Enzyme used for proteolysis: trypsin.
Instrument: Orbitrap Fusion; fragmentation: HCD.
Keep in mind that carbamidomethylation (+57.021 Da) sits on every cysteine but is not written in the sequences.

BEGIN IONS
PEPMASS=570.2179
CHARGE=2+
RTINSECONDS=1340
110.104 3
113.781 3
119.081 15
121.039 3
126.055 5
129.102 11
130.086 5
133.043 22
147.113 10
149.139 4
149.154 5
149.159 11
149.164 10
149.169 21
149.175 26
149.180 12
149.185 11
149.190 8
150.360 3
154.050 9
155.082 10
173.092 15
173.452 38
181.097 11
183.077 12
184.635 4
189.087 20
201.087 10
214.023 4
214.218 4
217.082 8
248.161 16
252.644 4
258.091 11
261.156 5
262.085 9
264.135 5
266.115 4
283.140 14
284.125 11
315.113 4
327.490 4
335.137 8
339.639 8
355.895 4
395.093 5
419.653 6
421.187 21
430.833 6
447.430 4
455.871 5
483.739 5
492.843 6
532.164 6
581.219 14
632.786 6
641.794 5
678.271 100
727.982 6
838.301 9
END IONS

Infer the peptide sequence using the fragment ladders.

The precursor sits at m/z 570.2179 with charge 2+, so the neutral mass is 1138.421 Da.

The y-ion series, read from the C-terminus, with a start of 19.018 (water plus a proton):
y1 147.113: +128.095 = K
y ion 261.156: +114.043 = possibly N, or G + G
y ion 421.187: +160.031 = C(+57.02)
y ion 581.219: +160.032 = C(+57.02)
y ion 678.271: +97.052 = P
y ion 838.301: +160.030 = C(+57.02)
Taking the last y ion from MH+ leaves 301.13 = an unread stretch

Reading, N- to C-terminus: (301.13 Da)CPCC(114.043 Da)K (unresolved stretches are given as masses).

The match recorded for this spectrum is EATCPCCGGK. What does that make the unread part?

EAT accounts for the 301.13 gap (calc. 301.127).
GG accounts for the 114.043 gap (calc. 114.043).
Whole peptide: calculated 1138.421 Da, measured 1138.421.

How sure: 99%
Annotated peaks: y1-H2O (129.102), y1-NH3 (130.086), immonium C(cam) (133.043), y1 (147.113), a2 (173.092), b2-H2O (183.077), b2 (201.087), y3 (261.156), b3-H2O (284.125), y6²⁺ (339.639), y7²⁺ (419.653), y4 (421.187), PCCGG internal (532.164), y5 (581.219), y6 (678.271), y7 (838.301)